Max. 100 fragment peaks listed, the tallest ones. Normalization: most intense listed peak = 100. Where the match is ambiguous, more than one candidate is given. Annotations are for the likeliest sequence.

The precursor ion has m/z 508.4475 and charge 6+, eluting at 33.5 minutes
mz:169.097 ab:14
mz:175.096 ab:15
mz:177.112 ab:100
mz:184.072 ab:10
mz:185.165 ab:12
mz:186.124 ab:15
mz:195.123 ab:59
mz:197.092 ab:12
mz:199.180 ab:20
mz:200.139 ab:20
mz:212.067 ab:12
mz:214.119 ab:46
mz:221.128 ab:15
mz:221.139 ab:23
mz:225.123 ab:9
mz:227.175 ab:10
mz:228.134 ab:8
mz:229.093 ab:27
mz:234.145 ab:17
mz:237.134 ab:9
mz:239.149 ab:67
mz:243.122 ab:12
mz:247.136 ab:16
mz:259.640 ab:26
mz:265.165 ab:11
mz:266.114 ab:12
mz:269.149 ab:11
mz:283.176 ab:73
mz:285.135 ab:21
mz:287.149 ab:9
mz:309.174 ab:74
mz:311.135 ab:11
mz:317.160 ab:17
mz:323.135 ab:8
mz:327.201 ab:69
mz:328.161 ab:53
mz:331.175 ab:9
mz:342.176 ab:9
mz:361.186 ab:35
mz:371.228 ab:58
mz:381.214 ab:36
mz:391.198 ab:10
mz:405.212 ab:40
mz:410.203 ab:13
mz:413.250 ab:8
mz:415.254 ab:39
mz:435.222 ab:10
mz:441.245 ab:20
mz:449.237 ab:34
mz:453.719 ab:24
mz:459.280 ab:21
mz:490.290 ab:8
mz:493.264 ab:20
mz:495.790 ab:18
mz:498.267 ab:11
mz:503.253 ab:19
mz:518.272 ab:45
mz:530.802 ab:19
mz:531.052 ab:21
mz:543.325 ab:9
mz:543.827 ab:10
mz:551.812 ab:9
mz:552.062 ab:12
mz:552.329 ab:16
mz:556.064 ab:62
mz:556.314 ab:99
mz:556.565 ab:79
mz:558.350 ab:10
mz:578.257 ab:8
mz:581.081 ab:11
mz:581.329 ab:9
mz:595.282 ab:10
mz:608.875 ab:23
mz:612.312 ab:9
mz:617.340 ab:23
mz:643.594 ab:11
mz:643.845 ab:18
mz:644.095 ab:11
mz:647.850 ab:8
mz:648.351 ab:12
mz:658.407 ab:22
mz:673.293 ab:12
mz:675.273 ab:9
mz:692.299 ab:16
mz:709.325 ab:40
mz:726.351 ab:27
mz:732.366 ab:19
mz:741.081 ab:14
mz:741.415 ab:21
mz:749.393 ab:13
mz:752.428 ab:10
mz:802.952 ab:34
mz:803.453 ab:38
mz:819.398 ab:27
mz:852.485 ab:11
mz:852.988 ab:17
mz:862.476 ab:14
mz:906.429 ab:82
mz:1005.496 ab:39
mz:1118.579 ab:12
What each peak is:
234.145 y2
381.214 y3
518.272 y4
259.640 y4(2+)
617.340 y5
309.174 y5(2+)
732.366 y6
819.398 y7
410.203 y7(2+)
906.429 y8
453.719 y8(2+)
1005.496 y9
503.253 y9(2+)
1118.579 y10
741.081 y19(3+)
214.119 b2
328.161 b3
441.245 b4
498.267 b5
612.312 b6
726.351 b7
197.092 b2-NH3
311.135 b3-NH3
595.282 b6-NH3
709.325 b7-NH3
186.124 a2
413.250 a4
342.176 NNL internal
741.415 y19(3+) M+1
Candidate sequences:
- VNNLGNNVTFERSKLKLIVSSDVHFSK: confident, 99%
Mods: none
Molecular formula: C135H221N39O41
Precursor mass error: +0.2 ppm
Intensity explained: 32%
Precursor neutral mass: 3044.641 Da

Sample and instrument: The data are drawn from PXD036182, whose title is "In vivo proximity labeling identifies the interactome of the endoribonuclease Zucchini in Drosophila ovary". The sample comes from Drosophila melanogaster. Sample conditions: material: ovary; extract: streptavidin-enriched biotinylated peptides. Enzyme used for proteolysis: trypsin. For these measurements the instrument was Orbitrap Eclipse and fragmentation was done by HCD.